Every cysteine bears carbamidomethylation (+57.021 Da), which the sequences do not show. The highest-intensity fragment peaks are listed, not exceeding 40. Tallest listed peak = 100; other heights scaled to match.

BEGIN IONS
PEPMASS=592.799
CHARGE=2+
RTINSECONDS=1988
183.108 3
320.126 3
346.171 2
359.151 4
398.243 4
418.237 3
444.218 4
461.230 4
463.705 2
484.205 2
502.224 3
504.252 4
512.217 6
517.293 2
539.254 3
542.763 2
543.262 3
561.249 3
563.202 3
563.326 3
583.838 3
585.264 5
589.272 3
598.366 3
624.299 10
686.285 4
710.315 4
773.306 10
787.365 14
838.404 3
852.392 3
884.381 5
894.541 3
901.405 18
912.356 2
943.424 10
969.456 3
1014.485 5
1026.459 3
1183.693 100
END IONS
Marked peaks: 461.230 is y4; 624.299 is y5 +Y; 787.365 is y6 +Y; 901.405 is y7 +N; 1014.485 is y8 +L; 398.243 is b4; 444.218 is y4-NH3; 884.381 is y7-NH3; 512.217 is int NYYA
Best hit: AVLNYYANEK
Conf.: very high
Modified residues: none
Theoretical neutral mass: 1183.5873 Da
Intensity explained: 26%
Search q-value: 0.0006
Order taken from the database: A1-V2, A7-K10

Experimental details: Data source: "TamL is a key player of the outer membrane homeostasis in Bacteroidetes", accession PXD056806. organism=Flavobacterium johnsoniae. Digestion enzyme: trypsin. Measurements were performed with timsTOF Pro as the instrument.